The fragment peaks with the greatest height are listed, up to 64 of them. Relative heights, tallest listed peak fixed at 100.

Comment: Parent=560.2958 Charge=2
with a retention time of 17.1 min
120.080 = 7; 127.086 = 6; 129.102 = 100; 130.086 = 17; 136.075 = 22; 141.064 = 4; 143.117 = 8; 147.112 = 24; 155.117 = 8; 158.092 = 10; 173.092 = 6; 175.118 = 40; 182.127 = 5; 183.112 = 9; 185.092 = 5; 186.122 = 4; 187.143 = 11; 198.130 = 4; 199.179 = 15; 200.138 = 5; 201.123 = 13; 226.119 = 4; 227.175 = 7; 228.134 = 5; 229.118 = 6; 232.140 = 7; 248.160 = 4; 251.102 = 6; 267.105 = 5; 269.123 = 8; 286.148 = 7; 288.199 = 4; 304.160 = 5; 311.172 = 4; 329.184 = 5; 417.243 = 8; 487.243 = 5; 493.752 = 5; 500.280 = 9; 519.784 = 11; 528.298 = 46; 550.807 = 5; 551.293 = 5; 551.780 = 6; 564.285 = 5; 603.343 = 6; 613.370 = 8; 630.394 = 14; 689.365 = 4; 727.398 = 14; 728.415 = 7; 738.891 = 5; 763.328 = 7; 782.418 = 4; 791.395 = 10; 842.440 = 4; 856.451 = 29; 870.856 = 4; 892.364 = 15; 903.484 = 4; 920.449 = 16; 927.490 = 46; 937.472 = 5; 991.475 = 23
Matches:
1) KAENLM[+15.9949]LER (prob. 0.99)
Theoretical neutral mass: 1118.5754 Da; Bonds covered: 7 of 8; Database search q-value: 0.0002; Order taken from the database: N4-L5
Marked peaks:
* 175.118 = y1
* 304.160 = y2
* 417.243 = y3
* 564.285 = y4
* 791.395 = y6
* 920.449 = y7
* 991.475 = y8
* 200.138 = b2
* 329.184 = b3
* 158.092 = y1-NH3
* 286.148 = y2-H2O
* 500.280 = y4-CH4SO
* 856.451 = y7-CH4SO
* 927.490 = y8-CH4SO
* 487.243 = y8-H2O 2+
* 182.127 = b2-H2O
* 183.112 = b2-NH3
* 311.172 = b3-H2O
* 551.293 = p-H2O 2+
* 551.780 = p-NH3 2+

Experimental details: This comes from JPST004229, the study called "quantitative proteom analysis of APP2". Sample organism: Arabidopsis thaliana. The enzyme used for digestion was trypsin. Run on Orbitrap Exploris 480, fragmented with HCD.